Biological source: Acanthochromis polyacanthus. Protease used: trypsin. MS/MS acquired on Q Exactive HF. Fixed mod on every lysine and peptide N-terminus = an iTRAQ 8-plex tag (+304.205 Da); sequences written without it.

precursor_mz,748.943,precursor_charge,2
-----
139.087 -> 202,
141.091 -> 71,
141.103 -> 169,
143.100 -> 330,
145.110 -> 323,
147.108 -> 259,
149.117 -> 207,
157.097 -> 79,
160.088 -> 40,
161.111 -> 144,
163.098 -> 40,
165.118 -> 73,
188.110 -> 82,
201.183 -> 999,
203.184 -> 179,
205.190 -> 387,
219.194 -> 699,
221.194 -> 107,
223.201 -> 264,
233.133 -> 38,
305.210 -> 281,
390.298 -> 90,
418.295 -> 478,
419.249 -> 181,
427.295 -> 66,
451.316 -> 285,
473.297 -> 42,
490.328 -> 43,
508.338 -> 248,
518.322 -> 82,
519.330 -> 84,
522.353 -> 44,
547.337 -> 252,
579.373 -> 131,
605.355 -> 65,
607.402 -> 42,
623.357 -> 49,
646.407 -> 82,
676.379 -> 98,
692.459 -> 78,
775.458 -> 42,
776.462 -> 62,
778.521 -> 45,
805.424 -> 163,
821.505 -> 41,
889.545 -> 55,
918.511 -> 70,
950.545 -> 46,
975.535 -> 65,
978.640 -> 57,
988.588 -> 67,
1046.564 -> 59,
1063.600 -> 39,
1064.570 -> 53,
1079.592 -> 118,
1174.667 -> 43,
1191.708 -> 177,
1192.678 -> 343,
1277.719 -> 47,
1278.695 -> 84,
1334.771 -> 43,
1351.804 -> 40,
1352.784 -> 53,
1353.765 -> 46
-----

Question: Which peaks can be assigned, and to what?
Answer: 451.316 y1, 522.353 y2, 579.373 y3, 692.459 y4, 821.505 y5, 950.545 y6, 1079.592 y7, 418.295 b1, 547.337 b2, 676.379 b3, 805.424 b4, 918.511 b5, 975.535 b6, 1046.564 b7, 390.298 a1, 305.210 cleaved tag

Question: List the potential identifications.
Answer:
1) IEEELGAK (99%)

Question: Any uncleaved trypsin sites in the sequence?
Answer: Zero missed sites.

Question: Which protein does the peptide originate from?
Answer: phosphopyruvate hydratase (A0A3Q1GHD0), residues 436 to 443.

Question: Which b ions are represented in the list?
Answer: b1, b2, b3, b4, b5, b6 and b7.

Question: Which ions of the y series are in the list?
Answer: y1, y2, y3, y4, y5, y6 and y7.